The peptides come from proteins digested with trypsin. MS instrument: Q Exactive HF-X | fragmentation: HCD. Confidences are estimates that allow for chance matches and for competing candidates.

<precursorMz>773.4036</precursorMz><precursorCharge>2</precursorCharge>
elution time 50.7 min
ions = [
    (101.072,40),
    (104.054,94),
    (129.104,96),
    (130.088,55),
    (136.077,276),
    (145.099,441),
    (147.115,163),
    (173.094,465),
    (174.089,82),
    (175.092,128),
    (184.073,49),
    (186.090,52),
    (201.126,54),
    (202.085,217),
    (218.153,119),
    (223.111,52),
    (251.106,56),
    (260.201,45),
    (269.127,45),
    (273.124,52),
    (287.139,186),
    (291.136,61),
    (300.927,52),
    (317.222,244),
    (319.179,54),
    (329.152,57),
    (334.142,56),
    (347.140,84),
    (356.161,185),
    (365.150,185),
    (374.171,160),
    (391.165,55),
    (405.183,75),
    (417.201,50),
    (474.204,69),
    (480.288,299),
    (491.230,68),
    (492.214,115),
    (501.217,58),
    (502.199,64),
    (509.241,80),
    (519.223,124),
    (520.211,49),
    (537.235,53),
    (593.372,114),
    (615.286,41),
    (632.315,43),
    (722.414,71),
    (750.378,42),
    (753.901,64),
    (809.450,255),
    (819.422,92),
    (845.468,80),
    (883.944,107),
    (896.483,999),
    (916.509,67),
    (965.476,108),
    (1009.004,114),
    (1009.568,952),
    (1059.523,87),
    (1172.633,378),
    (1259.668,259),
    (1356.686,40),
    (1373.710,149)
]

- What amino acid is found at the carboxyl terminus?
  It is lysine (K).

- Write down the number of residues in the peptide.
  Residues: 14.

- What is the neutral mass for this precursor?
  Take the m/z, subtract 1.00728, multiply what remains by 2, and you get 1544.793 Da.

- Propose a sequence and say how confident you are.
  TANSYLSSEIYGLK
P(correct): 99%
Alternative assignments: n/a

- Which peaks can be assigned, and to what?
  147.115 [y1 +K], 260.201 [y2 +L], 317.222 [y3 +G], 480.288 [y4 +Y], 593.372 [y5 +I], 722.414 [y6 +E], 809.450 [y7 +S], 896.483 [y8 +S], 1009.568 [y9 +L], 1172.633 [y10 +Y], 1259.668 [y11 +S], 1373.710 [y12 +N], 173.094 [b2 +TA], 287.139 [b3 +N], 374.171 [b4 +S], 537.235 [b5 +Y], 129.104 [y1-H2O], 130.088 [y1-NH3], 1356.686 [y12-NH3], 269.127 [b3-H2O], 356.161 [b4-H2O], 519.223 [b5-H2O], 520.211 [b5-NH3], 632.315 [b6-H2O], 145.099 [a2], 509.241 [a5], 174.089 [NS-CO internal], 184.073 [NS-H2O internal], 186.090 [AN internal], 201.126 [LS internal], 202.085 [NS internal], 223.111 [SY-CO internal], 251.106 [SY internal], 273.124 [ANS internal], 347.140 [NSY-H2O internal], 365.150 [NSY internal], 417.201 [LSSE internal], 136.077 [imm(Y)]

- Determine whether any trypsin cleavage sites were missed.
  None were missed.

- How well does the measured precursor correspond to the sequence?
  We calculate m/z 773.3934, so the error is +13.2 ppm.

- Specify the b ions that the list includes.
  b2, b3, b4 and b5.